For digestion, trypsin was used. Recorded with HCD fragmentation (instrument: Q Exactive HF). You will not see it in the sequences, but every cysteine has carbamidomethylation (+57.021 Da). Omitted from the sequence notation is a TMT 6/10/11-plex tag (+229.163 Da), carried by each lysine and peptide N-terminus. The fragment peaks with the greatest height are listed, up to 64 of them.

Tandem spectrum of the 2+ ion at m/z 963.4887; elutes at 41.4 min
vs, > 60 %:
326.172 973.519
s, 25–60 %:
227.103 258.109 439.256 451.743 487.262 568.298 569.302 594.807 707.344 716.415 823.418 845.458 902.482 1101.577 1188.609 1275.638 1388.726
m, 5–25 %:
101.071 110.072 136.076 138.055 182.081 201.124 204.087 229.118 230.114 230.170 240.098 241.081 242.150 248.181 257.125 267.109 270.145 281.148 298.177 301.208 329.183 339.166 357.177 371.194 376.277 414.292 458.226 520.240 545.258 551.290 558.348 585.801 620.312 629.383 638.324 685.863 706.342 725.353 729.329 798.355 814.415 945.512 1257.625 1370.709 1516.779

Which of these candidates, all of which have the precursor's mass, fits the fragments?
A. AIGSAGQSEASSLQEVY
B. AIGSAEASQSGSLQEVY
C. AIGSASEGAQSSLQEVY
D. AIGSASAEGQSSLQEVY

AIGSASEGAQSSLQEVY, option C. The b and y ion matches total 11 for A, 10 for B, 15 for C and 13 for D.

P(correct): 0.99
Ion assignments: 101.071 Imm-Q, 136.076 Imm-Y, 182.081 y(1), 230.170 tag ion, 240.098 internal EGA-H2O, 257.125 internal GAQ, 258.109 internal EGA, 281.148 y(2), 301.208 b(1), 329.183 internal SLQ, 339.166 internal QEV-H2O, 357.177 internal QEV, 371.194 internal LQE, 414.292 b(2), 458.226 internal SLQE, 520.240 y(4)-H2O, 558.348 b(4), 629.383 b(5), 716.415 b(6), 845.458 b(7), 902.482 b(8), 973.519 b(9), 1101.577 b(10), 1188.609 b(11), 1257.625 b(12)-H2O, 1275.638 b(12), 1370.709 b(13)-H2O, 1388.726 b(13), 1516.779 b(14)